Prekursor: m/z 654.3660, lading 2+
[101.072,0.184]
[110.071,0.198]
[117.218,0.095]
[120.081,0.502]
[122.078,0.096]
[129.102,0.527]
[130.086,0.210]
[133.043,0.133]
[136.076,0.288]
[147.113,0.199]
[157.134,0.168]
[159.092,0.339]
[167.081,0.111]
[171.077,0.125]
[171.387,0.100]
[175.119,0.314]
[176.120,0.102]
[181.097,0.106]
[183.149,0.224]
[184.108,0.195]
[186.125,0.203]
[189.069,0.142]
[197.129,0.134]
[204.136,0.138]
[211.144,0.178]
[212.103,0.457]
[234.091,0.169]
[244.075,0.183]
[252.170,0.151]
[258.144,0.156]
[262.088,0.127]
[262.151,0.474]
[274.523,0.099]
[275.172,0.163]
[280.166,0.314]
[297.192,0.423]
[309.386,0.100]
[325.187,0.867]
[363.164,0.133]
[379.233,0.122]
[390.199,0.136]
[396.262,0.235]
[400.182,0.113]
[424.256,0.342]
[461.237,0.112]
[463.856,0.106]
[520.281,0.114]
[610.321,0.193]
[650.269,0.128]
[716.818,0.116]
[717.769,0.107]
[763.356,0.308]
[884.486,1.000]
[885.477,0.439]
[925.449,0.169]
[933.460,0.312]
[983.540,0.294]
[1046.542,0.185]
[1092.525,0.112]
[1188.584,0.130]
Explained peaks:
147.113	y1
275.172	y2
390.199	y3
461.237	y4
884.486	y8
212.103	b2
325.187	b3
424.256	b4
129.102	y1-H2O
130.086	y1-NH3
258.144	y2-NH3
184.108	a2
297.192	a3
396.262	a4
400.182	int. NVAD
610.321	int. PLNVAD
101.072	Q immonium
What it could be:
  [+57.0215]-GPIVPLNVADQK, probability 70%
  none of these, probability 30%
Neutral mass: 1306.717 Da

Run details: The study's record names Escherichia coli and Homo sapiens. Recorded for this sample: strain: HEK-293; material: cells; method: Q Exactive, data-dependent HCD, unlabeled. Cleavage enzyme: trypsin. Fragmentation method: HCD.